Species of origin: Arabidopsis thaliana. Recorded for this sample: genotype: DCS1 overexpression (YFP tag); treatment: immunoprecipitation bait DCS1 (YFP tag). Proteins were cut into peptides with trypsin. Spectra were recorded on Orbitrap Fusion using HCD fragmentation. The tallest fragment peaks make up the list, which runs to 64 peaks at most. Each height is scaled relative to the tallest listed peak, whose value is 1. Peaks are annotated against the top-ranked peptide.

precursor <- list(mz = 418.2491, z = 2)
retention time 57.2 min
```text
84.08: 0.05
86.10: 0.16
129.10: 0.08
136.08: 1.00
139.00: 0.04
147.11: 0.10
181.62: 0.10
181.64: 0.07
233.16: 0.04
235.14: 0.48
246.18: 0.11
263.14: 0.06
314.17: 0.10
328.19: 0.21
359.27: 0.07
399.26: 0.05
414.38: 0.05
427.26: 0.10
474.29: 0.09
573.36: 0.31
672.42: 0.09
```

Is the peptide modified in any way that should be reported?
None to report.

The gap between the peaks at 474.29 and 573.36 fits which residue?
The spacing of 99.07 matches valine (V), whose residue mass is 99.07.

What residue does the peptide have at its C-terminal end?
K, lysine.

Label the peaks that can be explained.
y_1 +K: 147.11
y_2 +V: 246.18
y_3 +L: 359.27
y_4 +D: 474.29
y_5 +V: 573.36
y_6 +V: 672.42
b_2 +YV: 263.14
y_1-H2O: 129.10
a_2: 235.14
int. VVD: 314.17
int. VDL: 328.19
int. VVDL: 427.26
imm K-NH3: 84.08
imm L/I: 86.10
imm Y: 136.08

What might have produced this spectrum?
YVVDLVK - 0.99

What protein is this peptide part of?
UDP-glucose:glycoprotein glucosyltransferase (UGGT, Q0WL80), residues 1463 to 1469 (shared; other genes: 5).

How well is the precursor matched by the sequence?
The deviation from the calculated m/z of 418.2498 is -1.7 ppm.